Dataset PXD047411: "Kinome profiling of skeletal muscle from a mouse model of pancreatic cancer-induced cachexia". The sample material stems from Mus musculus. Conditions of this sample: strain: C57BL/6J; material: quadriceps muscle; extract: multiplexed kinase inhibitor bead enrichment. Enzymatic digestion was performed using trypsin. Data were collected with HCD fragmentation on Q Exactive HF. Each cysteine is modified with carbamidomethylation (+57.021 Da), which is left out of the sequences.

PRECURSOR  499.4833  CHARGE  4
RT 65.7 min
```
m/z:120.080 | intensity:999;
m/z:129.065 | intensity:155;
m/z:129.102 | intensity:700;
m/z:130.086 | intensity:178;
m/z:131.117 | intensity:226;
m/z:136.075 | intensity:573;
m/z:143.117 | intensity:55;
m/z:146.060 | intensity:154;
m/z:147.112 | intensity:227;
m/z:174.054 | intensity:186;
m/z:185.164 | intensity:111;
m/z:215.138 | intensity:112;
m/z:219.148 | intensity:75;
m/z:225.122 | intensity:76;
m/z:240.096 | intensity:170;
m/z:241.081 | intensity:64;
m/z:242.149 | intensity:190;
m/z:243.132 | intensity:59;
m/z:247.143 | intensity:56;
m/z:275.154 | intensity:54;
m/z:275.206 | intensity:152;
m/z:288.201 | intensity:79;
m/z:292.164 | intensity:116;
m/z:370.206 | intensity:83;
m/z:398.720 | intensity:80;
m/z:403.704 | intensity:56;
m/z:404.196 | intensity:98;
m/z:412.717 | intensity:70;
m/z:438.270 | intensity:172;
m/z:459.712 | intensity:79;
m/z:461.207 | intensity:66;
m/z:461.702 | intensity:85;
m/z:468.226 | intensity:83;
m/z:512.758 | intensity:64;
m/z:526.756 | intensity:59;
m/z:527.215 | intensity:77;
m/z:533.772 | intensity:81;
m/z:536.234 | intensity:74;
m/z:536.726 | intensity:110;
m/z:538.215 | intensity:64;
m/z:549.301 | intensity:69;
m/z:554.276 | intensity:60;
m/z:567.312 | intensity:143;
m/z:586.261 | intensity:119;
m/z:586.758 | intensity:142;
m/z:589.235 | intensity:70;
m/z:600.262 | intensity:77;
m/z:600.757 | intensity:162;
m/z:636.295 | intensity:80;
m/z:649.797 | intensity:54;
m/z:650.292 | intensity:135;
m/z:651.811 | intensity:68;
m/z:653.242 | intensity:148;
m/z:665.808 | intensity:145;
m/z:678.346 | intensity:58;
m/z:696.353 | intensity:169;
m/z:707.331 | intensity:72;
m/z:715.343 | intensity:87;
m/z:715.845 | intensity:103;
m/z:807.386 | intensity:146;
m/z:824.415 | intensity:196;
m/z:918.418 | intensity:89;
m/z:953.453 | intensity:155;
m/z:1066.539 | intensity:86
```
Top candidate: FNHHM[Oxidation]FVLEQEEYKK, probability 90%
PTMs: oxidation on M5
Formula: C91H131N23O26S
Theoretical neutral mass: 1993.9356 Da
Mass error: -15.8 ppm
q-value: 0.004
Observed mass: 1993.904 Da
Ion assignments:
120.08 imm(F)
129.10 y_1-H2O
130.09 y_1-NH3
136.08 imm(Y)
147.11 y_1
215.14 internal LE-CO
219.15 internal FV-CO
225.12 internal LE-H2O
243.13 internal LE
247.14 internal FV
275.15 y_4-H2O++
275.21 y_2
292.16 internal YK
403.70 y_6-H2O++
404.20 y_6-NH3++
438.27 y_3
468.23 y_7-H2O++
533.77 y_8++
536.23 b_4
549.30 y_4-H2O
567.31 y_4
650.29 b_10++
678.35 y_5-H2O
696.35 y_5
807.39 y_6-NH3
824.42 y_6
953.45 y_7
1066.54 y_8